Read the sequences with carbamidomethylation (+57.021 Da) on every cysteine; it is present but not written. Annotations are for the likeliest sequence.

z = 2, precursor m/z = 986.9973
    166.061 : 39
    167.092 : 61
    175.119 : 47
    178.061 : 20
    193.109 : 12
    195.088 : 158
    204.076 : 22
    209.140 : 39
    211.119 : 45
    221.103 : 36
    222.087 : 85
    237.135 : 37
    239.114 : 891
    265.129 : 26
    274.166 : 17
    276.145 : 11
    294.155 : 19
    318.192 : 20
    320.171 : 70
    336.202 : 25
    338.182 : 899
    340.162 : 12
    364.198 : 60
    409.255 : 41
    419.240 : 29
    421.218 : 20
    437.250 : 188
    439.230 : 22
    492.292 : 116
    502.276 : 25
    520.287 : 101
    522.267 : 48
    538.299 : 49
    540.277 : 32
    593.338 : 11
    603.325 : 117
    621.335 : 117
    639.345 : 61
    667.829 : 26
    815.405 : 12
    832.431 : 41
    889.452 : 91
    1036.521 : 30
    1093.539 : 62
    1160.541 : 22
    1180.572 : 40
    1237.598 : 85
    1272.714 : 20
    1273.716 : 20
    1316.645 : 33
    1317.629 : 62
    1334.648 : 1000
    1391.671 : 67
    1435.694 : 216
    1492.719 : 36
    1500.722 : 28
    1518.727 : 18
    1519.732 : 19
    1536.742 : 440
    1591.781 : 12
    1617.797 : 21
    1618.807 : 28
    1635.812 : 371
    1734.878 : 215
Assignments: 175.12 -> y1; 209.14 -> int HV-CO; 211.12 -> a2; 221.10 -> b2-H2O; 237.14 -> int HV; 239.11 -> b2; 320.17 -> b3-H2O; 336.20 -> int HVV; 338.18 -> b3; 409.26 -> a4; 419.24 -> b4-H2O; 437.25 -> b4; 492.29 -> y4; 520.29 -> b5-H2O; 538.30 -> b5; 603.33 -> y5-H2O; 621.34 -> y5; 639.35 -> b6; 667.83 -> y14^2; 815.41 -> y8-NH3; 832.43 -> y8; 889.45 -> y9; 1036.52 -> y10; 1093.54 -> y11; 1180.57 -> y12; 1237.60 -> y13; 1316.65 -> y14-H2O; 1317.63 -> y14-NH3; 1334.65 -> y14; 1435.69 -> y15; 1518.73 -> y16-H2O; 1519.73 -> y16-H2O isotope; 1536.74 -> y16; 1617.80 -> y17-H2O; 1618.81 -> y17-H2O isotope; 1635.81 -> y17; 1734.88 -> y18
Putative peptide: THVVTTPGSGFGPGGEGFIR (confident, 99%)
Formula: C88H133N25O27; Precursor mass error: -0.1 ppm; Intensity explained: 86%; Bond coverage: 14 of 19; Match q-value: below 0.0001; From protein: Aminotransferase class I/classII large domain-containing protein (KK1_000696, A0A151SIA9); Protein's organism: Cajanus cajan; Neutral mass: 1971.980 Da; Order not shown by the fragments: T1-H2, P13-G15, G17-I19

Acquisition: In terms of species, the sample is from Cajanus cajan. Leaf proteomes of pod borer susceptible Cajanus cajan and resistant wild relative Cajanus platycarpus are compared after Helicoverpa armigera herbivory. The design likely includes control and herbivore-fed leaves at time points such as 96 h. The sample: material: leaf. Protein digestion was performed with trypsin. Recorded on Q Exactive HF.